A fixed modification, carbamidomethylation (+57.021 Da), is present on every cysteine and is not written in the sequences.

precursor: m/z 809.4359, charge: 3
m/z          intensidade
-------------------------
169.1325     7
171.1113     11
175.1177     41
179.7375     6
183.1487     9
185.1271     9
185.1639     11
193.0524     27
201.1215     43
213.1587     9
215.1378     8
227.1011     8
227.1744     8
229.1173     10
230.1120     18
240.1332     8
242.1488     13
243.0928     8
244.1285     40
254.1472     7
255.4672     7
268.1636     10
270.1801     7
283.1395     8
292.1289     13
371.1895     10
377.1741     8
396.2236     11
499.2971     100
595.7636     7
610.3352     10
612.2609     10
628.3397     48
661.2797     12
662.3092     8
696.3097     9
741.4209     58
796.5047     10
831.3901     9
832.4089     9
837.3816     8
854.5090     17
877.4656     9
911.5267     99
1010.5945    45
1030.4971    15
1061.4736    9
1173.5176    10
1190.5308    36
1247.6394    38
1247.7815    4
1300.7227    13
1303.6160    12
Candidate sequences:
- AGYIQEDNGLELLVGILEPVQR (0.99)
Molecular formula: C108H176N28O35 | Intensity explained: 59% | Bonds covered: 12 of 21 | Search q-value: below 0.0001 | Protein: PAS domain-containing protein (PTTT1_LOCUS31303, A0A8J9X6F4) | Order taken from the database: A1-Y3, I4-E6, D7-L10, P19-Q21
Labelled peaks:
| m/z | ion |
|---|---|
| 175.12 | y_1 |
| 499.30 | y_4 |
| 628.34 | y_5 |
| 741.42 | y_6 |
| 854.51 | y_7 |
| 911.53 | y_8 |
| 1010.59 | y_9 |
| 292.13 | b_3 |
| 662.31 | b_6 |
| 1061.47 | b_10 |
| 1190.53 | b_11 |
| 1303.62 | b_12 |
| 610.34 | y_5-H2O |
| 1173.52 | b_11-NH3 |
| 171.11 | int(GL) |
| 185.16 | int(LV-CO) |
| 213.16 | int(LV) |
| 227.10 | int(EP) |
| 227.17 | int(LL) |
| 242.15 | int(IQ) |
| 270.18 | int(LVG) |
| 371.19 | int(IQE) |

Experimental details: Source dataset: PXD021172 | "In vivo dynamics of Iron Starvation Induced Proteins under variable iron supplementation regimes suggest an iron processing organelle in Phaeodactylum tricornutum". The sample was sourced from Phaeodactylum tricornutum. Recorded for this sample: material: cells. The digest was prepared with trypsin. Data acquired on Q Exactive Plus.